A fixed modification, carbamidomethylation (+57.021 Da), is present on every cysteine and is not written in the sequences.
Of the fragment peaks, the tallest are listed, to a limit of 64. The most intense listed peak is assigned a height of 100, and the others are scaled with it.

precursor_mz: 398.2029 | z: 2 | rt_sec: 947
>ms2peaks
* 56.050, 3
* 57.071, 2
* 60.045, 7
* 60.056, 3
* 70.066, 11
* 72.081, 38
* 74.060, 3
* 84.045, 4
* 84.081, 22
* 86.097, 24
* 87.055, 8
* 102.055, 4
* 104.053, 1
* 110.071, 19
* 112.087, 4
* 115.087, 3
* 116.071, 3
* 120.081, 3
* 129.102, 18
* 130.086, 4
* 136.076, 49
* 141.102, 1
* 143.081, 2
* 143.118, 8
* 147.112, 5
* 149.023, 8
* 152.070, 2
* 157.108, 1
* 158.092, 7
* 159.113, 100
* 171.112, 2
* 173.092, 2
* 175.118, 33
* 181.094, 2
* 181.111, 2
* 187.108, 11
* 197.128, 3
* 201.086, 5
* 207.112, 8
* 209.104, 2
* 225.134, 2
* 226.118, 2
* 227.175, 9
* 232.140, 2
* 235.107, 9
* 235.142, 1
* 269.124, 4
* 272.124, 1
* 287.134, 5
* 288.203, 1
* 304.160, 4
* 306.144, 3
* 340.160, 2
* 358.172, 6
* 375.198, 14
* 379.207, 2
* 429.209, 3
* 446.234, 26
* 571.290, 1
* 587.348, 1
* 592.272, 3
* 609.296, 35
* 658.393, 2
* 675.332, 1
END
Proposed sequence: SVYAAER, probability 99%
Molecular formula: C34H54N10O12
Monoisotopic mass: 794.3923 Da
Precursor error: -1.3 ppm
Matched intensity: 67%
Cleavages seen: 5 of 6
Fragment annotation: 60.045 a1, 72.081 immonium V, 84.045 immonium E-H2O, 102.055 immonium E, 112.087 immonium R-NH3, 115.087 AA-CO internal, 136.076 immonium Y, 143.081 AA internal, 157.108 y1-H2O, 158.092 y1-NH3, 159.113 a2, 173.092 AE-CO internal, 175.118 y1, 187.108 b2, 201.086 AE internal, 207.112 YA-CO internal, 235.107 YA internal, 272.124 AAE internal, 287.134 y2-NH3, 304.160 y2, 306.144 YAA internal, 358.172 y3-NH3, 375.198 y3, 429.209 y4-NH3, 446.234 y4, 592.272 y5-NH3, 609.296 y5

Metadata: The origin of the sample is Schistosoma mansoni. Conditions of this sample: material: male head; time: adult, 45 days after mouse infection; sex: male. The sample was digested using trypsin.